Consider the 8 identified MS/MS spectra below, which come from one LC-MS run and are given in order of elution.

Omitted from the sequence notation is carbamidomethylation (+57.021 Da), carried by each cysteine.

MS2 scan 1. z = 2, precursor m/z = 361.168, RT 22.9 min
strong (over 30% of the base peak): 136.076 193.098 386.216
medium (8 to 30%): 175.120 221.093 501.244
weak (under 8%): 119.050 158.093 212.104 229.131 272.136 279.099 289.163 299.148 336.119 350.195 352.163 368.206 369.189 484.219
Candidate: GYDPNR [probable, 95%]
Modified residues: none
Precursor neutral mass: 720.321 Da
Peak labels: 136.076 imm(Y); 158.093 y1-NH3; 175.120 y1; 193.098 a2; 212.104 PN internal; 221.093 b2; 272.136 y2-NH3; 279.099 YD internal; 289.163 y2; 336.119 b3; 352.163 prec-H2O(2+); 368.206 y3-H2O; 369.189 y3-NH3; 386.216 y3; 484.219 y4-NH3; 501.244 y4

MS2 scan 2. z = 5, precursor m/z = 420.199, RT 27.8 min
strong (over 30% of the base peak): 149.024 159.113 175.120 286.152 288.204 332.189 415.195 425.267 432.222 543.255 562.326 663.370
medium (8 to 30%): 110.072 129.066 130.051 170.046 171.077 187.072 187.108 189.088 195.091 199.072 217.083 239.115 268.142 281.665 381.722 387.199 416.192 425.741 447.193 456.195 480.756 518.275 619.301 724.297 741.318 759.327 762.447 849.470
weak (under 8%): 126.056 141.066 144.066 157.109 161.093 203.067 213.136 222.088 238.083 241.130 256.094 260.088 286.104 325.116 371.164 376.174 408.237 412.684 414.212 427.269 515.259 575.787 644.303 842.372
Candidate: REEQTDTSDGESVTHHIR [secure, 99%]
Modified residues: none
Precursor neutral mass: 2095.959 Da
Peak labels: 110.072 imm(H); 157.109 y1-H2O; 159.113 SV-CO internal; 161.093 TS-CO internal; 171.077 TS-H2O internal; 175.120 y1; 187.072 GE internal; 187.108 SV internal; 189.088 TS internal; 199.072 TD-H2O internal; 203.067 SD internal; 213.136 y3(2+); 217.083 TD internal; 239.115 TH internal; 260.088 SDG internal; 268.142 b2-H2O; 281.665 y4(2+); 286.152 b2; 288.204 y2; 332.189 y5(2+); 371.164 b6-H2O(2+); 376.174 THH internal; 381.722 y6(2+); 387.199 a3; 408.237 y3-NH3; 415.195 b3; 425.267 y3; 480.756 y8-H2O(2+); 515.259 a4; 518.275 y9(2+); 543.255 b4; 562.326 y4; 575.787 y10(2+); 619.301 y11(2+); 644.303 b5; 663.370 y5; 741.318 b6-H2O; 759.327 b6; 762.447 y6; 842.372 b7-H2O; 849.470 y7

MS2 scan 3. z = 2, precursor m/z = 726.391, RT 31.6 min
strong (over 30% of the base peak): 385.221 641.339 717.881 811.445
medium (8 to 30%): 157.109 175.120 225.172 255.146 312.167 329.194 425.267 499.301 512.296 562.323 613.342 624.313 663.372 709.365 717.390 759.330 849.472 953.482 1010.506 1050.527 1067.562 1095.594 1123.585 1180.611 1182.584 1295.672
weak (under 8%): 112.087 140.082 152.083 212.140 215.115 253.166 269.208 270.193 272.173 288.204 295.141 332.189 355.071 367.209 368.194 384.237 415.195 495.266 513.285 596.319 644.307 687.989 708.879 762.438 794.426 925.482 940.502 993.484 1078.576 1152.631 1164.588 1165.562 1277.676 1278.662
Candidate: RLN(+0.98)QQPSQGLGPR [probable, 90%]; or RLNQQ(+0.98)PSQGLGPR [outside chance, 10%]
Modified residues: deamidation on N3
Precursor neutral mass: 1450.767 Da
Peak labels (top candidate): 112.087 imm(R-NH3); 157.109 y1-H2O; 175.120 y1; 253.166 b2-NH3; 255.146 y2-NH3; 270.193 b2; 272.173 y2; 312.167 y3-NH3; 329.194 y3; 367.209 b3-H2O; 368.194 b3-NH3; 385.221 b3; 495.266 b4-H2O; 499.301 y5; 513.285 b4; 613.342 a5; 624.313 b5-NH3; 641.339 b5; 717.390 prec-H2O(2+); 717.881 prec-NH3(2+); 794.426 y8-NH3; 811.445 y8; 953.482 b8; 993.484 b9-NH3; 1010.506 b9; 1050.527 y10-NH3; 1067.562 y10; 1095.594 a10; 1123.585 b10; 1164.588 y11-H2O; 1165.562 y11-NH3; 1180.611 b11; 1182.584 y11; 1277.676 b12; 1295.672 y12

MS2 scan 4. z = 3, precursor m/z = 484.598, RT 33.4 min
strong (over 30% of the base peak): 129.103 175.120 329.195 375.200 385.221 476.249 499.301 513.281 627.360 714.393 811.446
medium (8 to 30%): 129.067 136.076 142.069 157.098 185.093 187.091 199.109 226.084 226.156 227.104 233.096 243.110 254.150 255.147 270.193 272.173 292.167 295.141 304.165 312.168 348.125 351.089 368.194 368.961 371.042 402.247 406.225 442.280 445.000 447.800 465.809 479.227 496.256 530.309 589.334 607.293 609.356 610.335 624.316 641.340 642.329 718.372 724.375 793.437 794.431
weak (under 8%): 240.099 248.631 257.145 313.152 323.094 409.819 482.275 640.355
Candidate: RLN(+0.98)QQPSQGLGPR [secure, 98%]
Modified residues: deamidation on N3
Precursor neutral mass: 1450.772 Da
Peak labels: 157.098 PS-CO internal; 175.120 y1; 185.093 PS internal; 248.631 b4-NH3(2+); 255.147 y2-NH3; 257.145 b4(2+); 270.193 b2; 272.173 y2; 295.141 QPS-H2O internal; 312.168 y3-NH3; 313.152 QPS internal; 329.195 y3; 368.194 b3-NH3; 385.221 b3; 406.225 y8(2+); 442.280 y4; 482.275 y5-NH3; 496.256 b4-NH3; 499.301 y5; 513.281 b4; 610.335 y6-NH3; 624.316 b5-NH3; 627.360 y6; 641.340 b5; 714.393 y7; 793.437 y8-H2O; 811.446 y8

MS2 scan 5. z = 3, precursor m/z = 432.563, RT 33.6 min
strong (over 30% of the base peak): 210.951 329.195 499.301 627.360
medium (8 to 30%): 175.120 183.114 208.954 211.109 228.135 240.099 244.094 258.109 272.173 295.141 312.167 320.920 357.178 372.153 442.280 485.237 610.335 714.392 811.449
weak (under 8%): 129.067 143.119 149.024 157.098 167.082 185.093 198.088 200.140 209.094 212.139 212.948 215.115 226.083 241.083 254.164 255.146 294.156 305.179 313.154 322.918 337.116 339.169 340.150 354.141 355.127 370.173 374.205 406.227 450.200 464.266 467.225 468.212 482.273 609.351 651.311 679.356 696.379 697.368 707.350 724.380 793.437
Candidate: LNQ(+0.98)QPSQGLGPR [probable, 95%]
Modified residues: deamidation on Q3
Precursor neutral mass: 1294.667 Da
Peak labels: 157.098 PS-CO internal; 167.082 PS-H2O internal; 175.120 y1; 185.093 PS internal; 200.140 a2; 211.109 b2-NH3; 228.135 b2; 244.094 NQ(+0.98) internal; 254.164 y2-H2O; 255.146 y2-NH3; 258.109 Q(+0.98)Q internal; 272.173 y2; 295.141 QPS-H2O internal; 312.167 y3-NH3; 313.154 QPS internal; 329.195 y3; 339.169 b3-H2O; 340.150 b3-NH3; 357.178 b3; 370.173 PSQG internal; 372.153 NQ(+0.98)Q internal; 406.227 y8(2+); 442.280 y4; 467.225 b4-H2O; 468.212 b4-NH3; 482.273 y5-NH3; 485.237 b4; 499.301 y5; 610.335 y6-NH3; 627.360 y6; 651.311 b6-H2O; 696.379 y7-H2O; 697.368 y7-NH3; 714.392 y7; 793.437 y8-H2O; 811.449 y8

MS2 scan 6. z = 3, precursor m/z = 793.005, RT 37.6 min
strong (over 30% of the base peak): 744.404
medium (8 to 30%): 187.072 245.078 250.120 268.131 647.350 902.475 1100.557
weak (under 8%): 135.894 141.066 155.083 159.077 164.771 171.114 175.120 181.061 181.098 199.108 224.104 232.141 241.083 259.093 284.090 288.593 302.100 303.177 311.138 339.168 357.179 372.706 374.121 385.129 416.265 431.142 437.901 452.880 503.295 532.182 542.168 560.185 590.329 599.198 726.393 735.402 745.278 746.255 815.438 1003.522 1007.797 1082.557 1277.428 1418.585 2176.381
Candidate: DADEEGEGDEETPTSAPGSSLAGR [secure, 99%]
Modified residues: none
Precursor neutral mass: 2375.993 Da
Peak labels: 155.083 PG internal; 159.077 a2; 171.114 TP-CO internal; 175.120 y1; 181.098 TP-H2O internal; 187.072 b2; 199.108 TP internal; 232.141 y2; 241.083 EE-H2O internal; 245.078 DE internal; 259.093 EE internal; 284.090 b3-H2O; 302.100 b3; 303.177 y3; 357.179 PTSA internal; 372.706 y8(2+); 374.121 DEE internal; 416.265 y4; 431.142 b4; 503.295 y5; 542.168 b5-H2O; 560.185 b5; 590.329 y6; 599.198 b6-H2O; 647.350 y7; 726.393 y8-H2O; 744.404 y8; 746.255 b7; 815.438 y9; 902.475 y10; 1003.522 y11; 1082.557 y12-H2O; 1277.428 b12

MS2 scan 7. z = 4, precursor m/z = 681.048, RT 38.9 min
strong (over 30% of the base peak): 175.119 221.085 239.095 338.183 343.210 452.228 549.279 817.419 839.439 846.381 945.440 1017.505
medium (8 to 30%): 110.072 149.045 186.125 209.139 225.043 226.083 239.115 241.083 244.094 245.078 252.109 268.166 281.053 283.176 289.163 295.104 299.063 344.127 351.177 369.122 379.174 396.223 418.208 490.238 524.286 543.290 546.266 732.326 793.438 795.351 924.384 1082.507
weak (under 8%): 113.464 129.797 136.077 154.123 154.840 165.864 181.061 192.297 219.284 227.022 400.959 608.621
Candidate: THVNPMDEEENEVNHVNGEQENR at M+1 [probable, 90%]
Modified residues: none
Precursor neutral mass: 2720.163 Da (M+1 peak)
Peak labels: 110.072 imm(H); 175.119 y1; 226.083 EN-H2O internal; 239.115 b2; 244.094 EN internal; 245.078 DE internal; 252.109 NH internal; 289.163 y2; 338.183 b3; 344.127 PMD internal; 351.177 HVN internal; 418.208 y3; 452.228 b4; 546.266 y4; 549.279 b5; 732.326 y6; 795.351 b7; 846.381 y7; 924.384 b8; 945.440 y8; 1082.507 y9

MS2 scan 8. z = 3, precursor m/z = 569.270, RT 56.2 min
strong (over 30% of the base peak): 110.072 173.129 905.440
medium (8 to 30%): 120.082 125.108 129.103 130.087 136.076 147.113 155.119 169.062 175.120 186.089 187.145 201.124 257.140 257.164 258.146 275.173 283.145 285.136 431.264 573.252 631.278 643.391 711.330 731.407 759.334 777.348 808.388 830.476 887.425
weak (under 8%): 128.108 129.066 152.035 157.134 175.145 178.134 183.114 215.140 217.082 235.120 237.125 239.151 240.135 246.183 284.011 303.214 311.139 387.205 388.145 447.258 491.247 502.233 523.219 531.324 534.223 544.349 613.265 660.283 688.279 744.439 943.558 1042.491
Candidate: (+43.01)-LSLCFHPPGYSEQK [probable, 90%]
Modified residues: carbamylation on the N-terminus
Precursor neutral mass: 1704.788 Da
Peak labels: 110.072 imm(H); 120.082 imm(F); 129.103 a1; 130.087 y1-NH3; 136.076 imm(Y); 147.113 y1; 173.129 SL-CO internal; 183.114 SL-H2O internal; 201.124 SL internal; 217.082 SE internal; 235.120 HP internal; 237.125 y4-H2O(2+); 257.140 FH-CO internal; 257.164 y2-H2O; 258.146 y2-NH3; 275.173 y2; 285.136 FH internal; 491.247 y4; 502.233 PPGYS internal; 534.223 PGYSE internal; 631.278 PPGYSE internal; 711.330 y6; 808.388 y7; 887.425 y8-H2O; 905.440 y8; 1042.491 y9

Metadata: Biological source: Homo sapiens. The peptides come from proteins digested with trypsin. Ion dissociation was performed by HCD.